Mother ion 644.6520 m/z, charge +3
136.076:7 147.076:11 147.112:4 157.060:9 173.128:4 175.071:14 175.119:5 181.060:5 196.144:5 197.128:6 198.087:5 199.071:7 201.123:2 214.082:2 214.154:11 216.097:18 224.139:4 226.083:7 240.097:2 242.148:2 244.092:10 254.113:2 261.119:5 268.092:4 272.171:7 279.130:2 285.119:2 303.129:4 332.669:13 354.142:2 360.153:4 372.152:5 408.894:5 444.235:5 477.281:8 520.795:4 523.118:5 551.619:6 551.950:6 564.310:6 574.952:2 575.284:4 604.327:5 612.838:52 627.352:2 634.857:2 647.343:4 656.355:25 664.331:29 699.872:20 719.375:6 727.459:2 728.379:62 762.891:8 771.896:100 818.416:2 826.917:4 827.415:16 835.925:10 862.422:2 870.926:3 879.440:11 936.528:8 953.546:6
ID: SSSQSGSSPSSPESVLRPR
Estimated confidence: very high, 99%
Modifications: none
Formula: C77H130N26O32
Calculated monoisotopic mass: 1930.9344 Da
Precursor error: -0.1 ppm
Bonds covered: 13 of 18
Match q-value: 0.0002
Neutral mass: 1930.934 Da
Stretches of unproven order: P12-E13, S14-R17
Ions assigned:
* 147.076 = a2
* 157.060 = b2-H2O
* 175.071 = b2
* 175.119 = y1
* 198.087 = SQ-H2O internal
* 216.097 = SQ internal
* 244.092 = b3-H2O
* 272.171 = y2
* 285.119 = SSQ-H2O internal
* 303.129 = SSQ internal
* 360.153 = SQSG internal
* 372.152 = b4-H2O
* 477.281 = y8^2
* 520.795 = y9^2
* 564.310 = y10^2
* 604.327 = y11-NH3^2
* 612.838 = y11^2
* 647.343 = y12-H2O^2
* 656.355 = y12^2
* 699.872 = y13^2
* 719.375 = y14-H2O^2
* 727.459 = y6
* 728.379 = y14^2
* 762.891 = y15-H2O^2
* 771.896 = y15^2
* 826.917 = y16-H2O^2
* 827.415 = y16-NH3^2
* 835.925 = y16^2
* 870.926 = y17-NH3^2
* 879.440 = y17^2
* 936.528 = y8-NH3
* 953.546 = y8

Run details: Sample origin: Mus musculus. Sample details: strain: Pkd1 flox/flox; Pax8rtTA; TetOCre; material: primary kidney cell culture; extract: anti-Anks3 immunoprecipitate, 75 kDa gel band. Proteolysis was carried out with trypsin. Acquired on Q Exactive Plus.